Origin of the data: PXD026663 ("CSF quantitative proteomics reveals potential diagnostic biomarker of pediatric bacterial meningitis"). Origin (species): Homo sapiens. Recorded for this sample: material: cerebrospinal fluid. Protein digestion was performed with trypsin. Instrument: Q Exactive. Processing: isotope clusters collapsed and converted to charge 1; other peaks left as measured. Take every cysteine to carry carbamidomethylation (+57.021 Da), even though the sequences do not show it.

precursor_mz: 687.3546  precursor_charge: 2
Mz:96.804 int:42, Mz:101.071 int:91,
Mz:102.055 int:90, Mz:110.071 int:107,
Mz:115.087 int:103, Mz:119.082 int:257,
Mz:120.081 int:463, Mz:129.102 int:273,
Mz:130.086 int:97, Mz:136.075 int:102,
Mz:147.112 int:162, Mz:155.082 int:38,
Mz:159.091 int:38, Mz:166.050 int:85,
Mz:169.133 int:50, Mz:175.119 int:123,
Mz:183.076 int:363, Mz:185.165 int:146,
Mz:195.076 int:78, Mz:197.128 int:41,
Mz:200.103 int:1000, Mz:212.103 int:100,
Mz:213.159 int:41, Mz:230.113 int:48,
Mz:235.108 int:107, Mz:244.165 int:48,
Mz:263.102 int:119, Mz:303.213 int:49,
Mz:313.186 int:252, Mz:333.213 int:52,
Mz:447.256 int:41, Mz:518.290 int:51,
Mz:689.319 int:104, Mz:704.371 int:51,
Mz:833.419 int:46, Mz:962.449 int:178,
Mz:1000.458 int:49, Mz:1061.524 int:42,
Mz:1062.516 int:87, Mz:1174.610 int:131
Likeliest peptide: AQLVEEWANSVK
Chance of being right: 0.99
PTMs: none
Molecular formula: C61H96N16O20
Precursor mass error: -2.9 ppm
Explained intensity: 59%
Backbone bonds with an ion: 9 of 11
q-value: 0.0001
Taxon: Homo sapiens
Precursor neutral mass: 1372.695 Da
Order not fixed by the main ion series: A1-Q2, S10-V11
Fragment matches: 101.071 = imm. Q, 102.055 = imm. E, 129.102 = y_1-H2O, 130.086 = y_1-NH3, 147.112 = y_1, 159.091 = imm. W, 183.076 = b_2-NH3, 185.165 = int(LV-CO), 200.103 = b_2, 213.159 = int(LV), 313.186 = b_3, 333.213 = y_3, 447.256 = y_4, 518.290 = y_5, 704.371 = y_6, 833.419 = y_7, 962.449 = y_8, 1061.524 = y_9, 1174.610 = y_10